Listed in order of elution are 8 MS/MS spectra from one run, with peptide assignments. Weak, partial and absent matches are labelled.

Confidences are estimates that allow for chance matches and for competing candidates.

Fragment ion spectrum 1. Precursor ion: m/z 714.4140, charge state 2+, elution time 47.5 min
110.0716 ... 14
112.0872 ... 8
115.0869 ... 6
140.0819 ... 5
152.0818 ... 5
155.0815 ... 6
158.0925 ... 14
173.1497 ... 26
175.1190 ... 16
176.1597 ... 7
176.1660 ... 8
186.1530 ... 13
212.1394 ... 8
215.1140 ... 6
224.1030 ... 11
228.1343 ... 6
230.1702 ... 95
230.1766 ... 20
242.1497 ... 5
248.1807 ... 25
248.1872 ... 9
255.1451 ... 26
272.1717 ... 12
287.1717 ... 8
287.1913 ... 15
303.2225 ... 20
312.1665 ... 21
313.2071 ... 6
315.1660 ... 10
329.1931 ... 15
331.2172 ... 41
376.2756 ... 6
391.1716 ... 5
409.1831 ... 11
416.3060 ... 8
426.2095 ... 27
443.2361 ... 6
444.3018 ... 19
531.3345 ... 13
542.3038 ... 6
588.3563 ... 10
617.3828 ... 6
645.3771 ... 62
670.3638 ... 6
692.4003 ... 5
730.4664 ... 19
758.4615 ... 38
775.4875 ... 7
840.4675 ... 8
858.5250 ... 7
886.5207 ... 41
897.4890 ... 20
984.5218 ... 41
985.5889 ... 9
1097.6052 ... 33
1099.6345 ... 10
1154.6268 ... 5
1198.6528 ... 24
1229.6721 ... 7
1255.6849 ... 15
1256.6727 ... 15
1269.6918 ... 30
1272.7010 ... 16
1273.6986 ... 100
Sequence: (tmt)-TLSGGIQVNGPR 0.99
Peak assignments:
imm(R-NH3): 112.0872
int. GP: 155.0815
y1-NH3: 158.0925
y1: 175.1190
int. QV: 228.1343
intact tag: 230.1702
int. IQ: 242.1497
y2-NH3: 255.1451
y2: 272.1717
a1: 303.2225
y3-NH3: 312.1665
int. LSGG: 315.1660
y3: 329.1931
b1: 331.2172
a2: 416.3060
y4-NH3: 426.2095
y4: 443.2361
b2: 444.3018
b3: 531.3345
y5: 542.3038
b4: 588.3563
a5: 617.3828
b5: 645.3771
y6: 670.3638
a6: 730.4664
b6: 758.4615
y8: 840.4675
a7: 858.5250
b7: 886.5207
y9: 897.4890
y10: 984.5218
b8: 985.5889
y11: 1097.6052
b9: 1099.6345

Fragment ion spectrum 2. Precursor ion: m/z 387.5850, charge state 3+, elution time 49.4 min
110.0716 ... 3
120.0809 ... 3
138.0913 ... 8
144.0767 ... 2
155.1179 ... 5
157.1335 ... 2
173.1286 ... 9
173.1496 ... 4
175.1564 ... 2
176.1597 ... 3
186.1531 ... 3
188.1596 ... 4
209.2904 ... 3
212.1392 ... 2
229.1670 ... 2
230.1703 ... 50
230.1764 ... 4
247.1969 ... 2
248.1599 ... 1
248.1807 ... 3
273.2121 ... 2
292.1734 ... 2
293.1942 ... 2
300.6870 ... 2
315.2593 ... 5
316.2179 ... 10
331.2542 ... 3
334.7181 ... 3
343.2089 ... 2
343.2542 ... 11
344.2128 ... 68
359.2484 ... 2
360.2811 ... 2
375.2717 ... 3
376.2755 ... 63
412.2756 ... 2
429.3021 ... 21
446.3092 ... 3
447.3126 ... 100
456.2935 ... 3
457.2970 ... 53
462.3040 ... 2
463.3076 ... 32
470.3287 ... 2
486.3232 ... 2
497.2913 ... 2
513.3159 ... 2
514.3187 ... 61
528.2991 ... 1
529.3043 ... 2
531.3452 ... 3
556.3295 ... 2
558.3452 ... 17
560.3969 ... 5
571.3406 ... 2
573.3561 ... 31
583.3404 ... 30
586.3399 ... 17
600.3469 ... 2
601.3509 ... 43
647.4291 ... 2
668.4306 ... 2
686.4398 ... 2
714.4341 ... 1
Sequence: (tmt)-NLGSIAK(tmt) 0.99
Peak assignments:
intact tag: 230.1703
a1: 316.2179
b1: 344.2128
y1-NH3: 359.2484
y1: 376.2755
a2: 429.3021
y2: 447.3126
b2: 457.2970
a3: 486.3232
b3-NH3: 497.2913
b3: 514.3187
y3: 560.3969
a4: 573.3561
b4-H2O: 583.3404
b4: 601.3509
y4: 647.4291
y5-H2O: 686.4398
b5: 714.4341

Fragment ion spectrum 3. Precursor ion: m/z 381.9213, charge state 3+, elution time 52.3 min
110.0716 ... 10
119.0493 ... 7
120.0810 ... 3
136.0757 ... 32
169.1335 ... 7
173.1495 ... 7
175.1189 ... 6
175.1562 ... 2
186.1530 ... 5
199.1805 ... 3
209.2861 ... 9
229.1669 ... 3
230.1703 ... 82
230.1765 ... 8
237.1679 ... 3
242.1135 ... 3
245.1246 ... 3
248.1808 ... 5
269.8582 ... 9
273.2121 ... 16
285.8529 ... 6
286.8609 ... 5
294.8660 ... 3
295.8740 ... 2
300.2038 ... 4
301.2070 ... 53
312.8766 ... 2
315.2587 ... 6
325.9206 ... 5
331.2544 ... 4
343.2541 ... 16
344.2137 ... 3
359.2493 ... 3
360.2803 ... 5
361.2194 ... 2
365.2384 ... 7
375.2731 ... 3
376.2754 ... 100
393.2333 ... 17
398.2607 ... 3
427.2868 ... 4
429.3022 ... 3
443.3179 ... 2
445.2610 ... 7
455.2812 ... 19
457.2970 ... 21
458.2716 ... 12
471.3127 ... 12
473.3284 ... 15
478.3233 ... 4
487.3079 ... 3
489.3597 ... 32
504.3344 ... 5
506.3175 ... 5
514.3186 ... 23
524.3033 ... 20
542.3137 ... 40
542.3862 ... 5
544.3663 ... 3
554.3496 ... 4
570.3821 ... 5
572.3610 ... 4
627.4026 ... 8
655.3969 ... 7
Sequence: (tmt)-APGSLIK(tmt) 0.99
Peak assignments:
intact tag: 230.1703
int. PGS: 242.1135
a1: 273.2121
b1: 301.2070
y1-NH3: 359.2493
y5-NH3^2+: 365.2384
y1: 376.2754
b2: 398.2607
a3: 427.2868
b3: 455.2812
y2: 489.3597
a4: 514.3186
b4-H2O: 524.3033
b4: 542.3137
a5: 627.4026
b5: 655.3969

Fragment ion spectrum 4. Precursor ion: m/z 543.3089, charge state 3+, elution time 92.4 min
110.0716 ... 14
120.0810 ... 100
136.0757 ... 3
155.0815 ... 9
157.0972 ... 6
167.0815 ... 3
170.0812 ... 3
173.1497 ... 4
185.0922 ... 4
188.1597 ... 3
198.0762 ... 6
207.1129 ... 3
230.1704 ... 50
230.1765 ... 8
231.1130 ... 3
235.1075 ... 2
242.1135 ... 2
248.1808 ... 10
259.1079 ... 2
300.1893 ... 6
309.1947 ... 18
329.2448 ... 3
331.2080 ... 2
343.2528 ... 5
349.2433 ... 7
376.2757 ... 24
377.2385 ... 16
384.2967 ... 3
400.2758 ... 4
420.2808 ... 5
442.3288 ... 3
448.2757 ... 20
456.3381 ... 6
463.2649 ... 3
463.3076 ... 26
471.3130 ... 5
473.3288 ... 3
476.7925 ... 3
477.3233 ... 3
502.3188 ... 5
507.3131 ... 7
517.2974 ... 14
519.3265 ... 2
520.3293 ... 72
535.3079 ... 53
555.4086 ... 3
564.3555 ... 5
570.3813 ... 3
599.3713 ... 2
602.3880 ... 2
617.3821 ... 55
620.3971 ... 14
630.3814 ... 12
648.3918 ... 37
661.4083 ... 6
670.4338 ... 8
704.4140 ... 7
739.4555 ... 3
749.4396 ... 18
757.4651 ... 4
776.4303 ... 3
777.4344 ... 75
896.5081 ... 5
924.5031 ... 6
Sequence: (tmt)-FASLEFSPGSK(tmt) 0.99
Peak assignments:
imm(F): 120.0810
int. PG: 155.0815
int. SP-CO: 157.0972
int. SP-H2O: 167.0815
int. SP: 185.0922
int. FS-CO: 207.1129
intact tag: 230.1704
int. FS: 235.1075
int. SPG: 242.1135
y4-H2O^2+: 300.1893
y4^2+: 309.1947
a1: 349.2433
y1: 376.2757
b1: 377.2385
a2: 420.2808
b2: 448.2757
y2: 463.3076
y3-H2O: 502.3188
a3: 507.3131
b3-H2O: 517.2974
y3: 520.3293
b3: 535.3079
y4-H2O: 599.3713
y4: 617.3821
a4: 620.3971
b4-H2O: 630.3814
b4: 648.3918
y5: 704.4140
a5: 749.4396
b5: 777.4344
a6: 896.5081
b6: 924.5031

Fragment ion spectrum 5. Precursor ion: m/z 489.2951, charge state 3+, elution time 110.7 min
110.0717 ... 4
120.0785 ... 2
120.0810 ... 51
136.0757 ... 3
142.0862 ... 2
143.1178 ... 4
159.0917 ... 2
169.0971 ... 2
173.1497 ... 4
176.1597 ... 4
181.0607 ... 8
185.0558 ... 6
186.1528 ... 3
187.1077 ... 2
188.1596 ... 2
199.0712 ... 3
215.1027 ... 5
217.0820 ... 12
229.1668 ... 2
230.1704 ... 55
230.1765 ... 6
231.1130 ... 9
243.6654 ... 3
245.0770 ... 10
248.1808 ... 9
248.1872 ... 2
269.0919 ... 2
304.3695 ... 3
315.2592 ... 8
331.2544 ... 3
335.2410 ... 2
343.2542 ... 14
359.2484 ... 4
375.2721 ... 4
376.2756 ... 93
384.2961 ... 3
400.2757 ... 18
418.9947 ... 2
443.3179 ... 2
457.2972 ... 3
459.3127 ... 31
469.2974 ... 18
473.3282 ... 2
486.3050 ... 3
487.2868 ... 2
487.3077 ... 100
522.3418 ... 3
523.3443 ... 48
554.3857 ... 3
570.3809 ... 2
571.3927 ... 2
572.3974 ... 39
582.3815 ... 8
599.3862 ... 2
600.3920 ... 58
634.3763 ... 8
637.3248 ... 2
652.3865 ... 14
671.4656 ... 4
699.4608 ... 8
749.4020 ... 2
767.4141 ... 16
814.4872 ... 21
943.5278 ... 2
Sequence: (tmt)-LGSLVDEFK(tmt) 0.99
Peak assignments:
imm(F): 120.0810
int. VD-CO: 187.1077
int. VD: 215.1027
int. DE-CO: 217.0820
intact tag: 230.1704
int. DE: 245.0770
a1: 315.2592
b1: 343.2542
y1-NH3: 359.2484
y1: 376.2756
b2: 400.2757
a3: 459.3127
b3-H2O: 469.2974
b3: 487.3077
y2: 523.3443
a4: 572.3974
b4-H2O: 582.3815
b4: 600.3920
y3-H2O: 634.3763
y3: 652.3865
a5: 671.4656
b5: 699.4608
y4-H2O: 749.4020
y4: 767.4141
b6: 814.4872
b7: 943.5278

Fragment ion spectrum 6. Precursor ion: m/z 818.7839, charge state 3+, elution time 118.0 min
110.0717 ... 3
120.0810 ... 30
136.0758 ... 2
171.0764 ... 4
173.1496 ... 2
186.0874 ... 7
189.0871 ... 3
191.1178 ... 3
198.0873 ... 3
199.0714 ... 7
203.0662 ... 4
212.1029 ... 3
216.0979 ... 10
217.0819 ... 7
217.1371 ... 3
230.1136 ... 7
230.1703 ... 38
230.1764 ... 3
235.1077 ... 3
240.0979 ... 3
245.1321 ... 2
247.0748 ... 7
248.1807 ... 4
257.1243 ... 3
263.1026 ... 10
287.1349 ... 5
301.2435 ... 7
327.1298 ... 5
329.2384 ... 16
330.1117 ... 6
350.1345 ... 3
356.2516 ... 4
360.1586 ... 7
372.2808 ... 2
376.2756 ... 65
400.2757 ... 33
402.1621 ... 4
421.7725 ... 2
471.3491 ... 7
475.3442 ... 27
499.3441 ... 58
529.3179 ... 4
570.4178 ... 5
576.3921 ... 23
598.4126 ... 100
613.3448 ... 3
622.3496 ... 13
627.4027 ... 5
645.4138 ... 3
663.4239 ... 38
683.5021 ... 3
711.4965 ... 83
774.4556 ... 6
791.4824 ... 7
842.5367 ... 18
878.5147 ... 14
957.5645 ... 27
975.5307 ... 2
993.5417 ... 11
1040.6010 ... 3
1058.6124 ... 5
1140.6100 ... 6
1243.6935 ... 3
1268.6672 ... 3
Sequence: (tmt)-VAVVLMDTQGAFDSQSTVK(tmt) 0.99
Peak assignments:
imm(F): 120.0810
int. ST-H2O: 171.0764
int. QG: 186.0874
int. ST: 189.0871
int. SQ-H2O: 198.0873
int. DT-H2O: 199.0714
int. DS: 203.0662
int. TQ-H2O: 212.1029
int. SQ: 216.0979
int. DT: 217.0819
int. LM-CO: 217.1371
int. TQ: 230.1136
intact tag: 230.1703
int. FD-CO: 235.1077
int. LM: 245.1321
int. MD: 247.0748
int. QGA: 257.1243
int. FD: 263.1026
int. TQG: 287.1349
a1: 301.2435
b1: 329.2384
int. FDS: 350.1345
int. LMD: 360.1586
a2: 372.2808
y1: 376.2756
b2: 400.2757
int. DTQG: 402.1621
a3: 471.3491
y2: 475.3442
b3: 499.3441
a4: 570.4178
y3: 576.3921
b4: 598.4126
y4-H2O: 645.4138
y4: 663.4239
a5: 683.5021
b5: 711.4965
y5-NH3: 774.4556
y5: 791.4824
b6: 842.5367
y6: 878.5147
b7: 957.5645
y7-H2O: 975.5307
y7: 993.5417
b8-H2O: 1040.6010
b8: 1058.6124
y8: 1140.6100
b10: 1243.6935
y10: 1268.6672

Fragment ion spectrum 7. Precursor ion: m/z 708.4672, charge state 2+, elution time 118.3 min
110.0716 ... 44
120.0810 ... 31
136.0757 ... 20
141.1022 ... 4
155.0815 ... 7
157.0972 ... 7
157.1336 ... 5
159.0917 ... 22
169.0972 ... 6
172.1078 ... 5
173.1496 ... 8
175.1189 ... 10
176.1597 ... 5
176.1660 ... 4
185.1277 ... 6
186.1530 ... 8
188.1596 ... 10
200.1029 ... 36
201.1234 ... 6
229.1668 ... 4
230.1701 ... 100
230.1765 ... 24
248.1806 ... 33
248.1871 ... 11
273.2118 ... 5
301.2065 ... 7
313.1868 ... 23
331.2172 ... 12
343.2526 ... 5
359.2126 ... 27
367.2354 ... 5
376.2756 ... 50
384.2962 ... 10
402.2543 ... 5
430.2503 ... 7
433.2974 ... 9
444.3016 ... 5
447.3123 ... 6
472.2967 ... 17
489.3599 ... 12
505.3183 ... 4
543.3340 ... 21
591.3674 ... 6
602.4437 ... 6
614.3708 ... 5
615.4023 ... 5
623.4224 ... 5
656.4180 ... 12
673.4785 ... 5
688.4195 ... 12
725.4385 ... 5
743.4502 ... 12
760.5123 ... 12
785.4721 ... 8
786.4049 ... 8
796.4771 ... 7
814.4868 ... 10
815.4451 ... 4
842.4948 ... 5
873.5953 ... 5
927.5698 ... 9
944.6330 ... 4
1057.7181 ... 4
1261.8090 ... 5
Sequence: (tmt)-ELALSALLK(tmt) 0.99
Peak assignments:
intact tag: 230.1701
a1: 331.2172
b1: 359.2126
y1: 376.2756
a2: 444.3016
b2: 472.2967
y2: 489.3599
b3: 543.3340
y3: 602.4437
b4: 656.4180
y4: 673.4785
b5-H2O: 725.4385
b5: 743.4502
y5: 760.5123
b6-H2O: 796.4771
b6: 814.4868
y6: 873.5953
b7: 927.5698
y7: 944.6330
y8: 1057.7181

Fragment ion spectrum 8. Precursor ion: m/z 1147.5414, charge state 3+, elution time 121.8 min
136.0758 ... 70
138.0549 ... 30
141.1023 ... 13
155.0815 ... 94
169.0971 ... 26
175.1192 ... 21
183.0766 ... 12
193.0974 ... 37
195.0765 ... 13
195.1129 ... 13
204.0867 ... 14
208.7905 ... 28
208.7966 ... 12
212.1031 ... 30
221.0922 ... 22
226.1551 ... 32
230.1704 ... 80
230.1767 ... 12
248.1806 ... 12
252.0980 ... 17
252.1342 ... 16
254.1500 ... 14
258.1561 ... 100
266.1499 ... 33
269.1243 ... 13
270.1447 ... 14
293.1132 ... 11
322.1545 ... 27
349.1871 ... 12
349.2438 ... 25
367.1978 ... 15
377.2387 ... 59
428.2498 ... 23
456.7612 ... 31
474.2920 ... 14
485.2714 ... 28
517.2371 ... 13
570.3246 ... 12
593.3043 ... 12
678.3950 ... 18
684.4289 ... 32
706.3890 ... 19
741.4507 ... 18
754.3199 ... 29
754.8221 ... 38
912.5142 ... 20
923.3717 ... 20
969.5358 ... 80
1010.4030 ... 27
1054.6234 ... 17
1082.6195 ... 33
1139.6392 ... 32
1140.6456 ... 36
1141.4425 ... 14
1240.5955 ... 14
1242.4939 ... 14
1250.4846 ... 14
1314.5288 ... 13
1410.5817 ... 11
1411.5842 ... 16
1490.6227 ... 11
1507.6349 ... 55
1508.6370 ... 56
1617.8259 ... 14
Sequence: (tmt)-FPPLGGGGGIGYEANPGVPPATMSGSMMGSDM(ox)R 0.80 or another sequence or form 0.20
Peak assignments:
imm(Y): 136.0758
y1: 175.1192
intact tag: 230.1704
int. PAT-H2O: 252.1342
int. PGV: 254.1500
y2-CH4SO: 258.1561
int. PPA: 266.1499
int. NPG: 269.1243
int. PAT: 270.1447
y2: 322.1545
a1: 349.2438
int. PPAT: 367.1978
b1: 377.2387
b2: 474.2920
y5-CH4SO: 517.2371
b4: 684.4289
b5: 741.4507
b8: 912.5142
y9-CH4SO: 923.3717
b9: 969.5358
y10-CH4SO: 1010.4030
a10: 1054.6234
b10: 1082.6195
b11: 1139.6392
b11 iso1: 1140.6456
y11-CH4SO: 1141.4425
y12-CH4SO: 1242.4939
y14-CH4SO: 1410.5817
y14-CH4SO iso1: 1411.5842
y15-CH4SO: 1507.6349
y15-CH4SO iso1: 1508.6370

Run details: Sample species: Homo sapiens. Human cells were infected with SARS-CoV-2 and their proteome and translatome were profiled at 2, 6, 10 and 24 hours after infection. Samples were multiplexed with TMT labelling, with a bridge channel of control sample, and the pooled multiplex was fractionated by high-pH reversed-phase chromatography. Peptides were produced with trypsin as the protease. Setup: Q Exactive HF, HCD.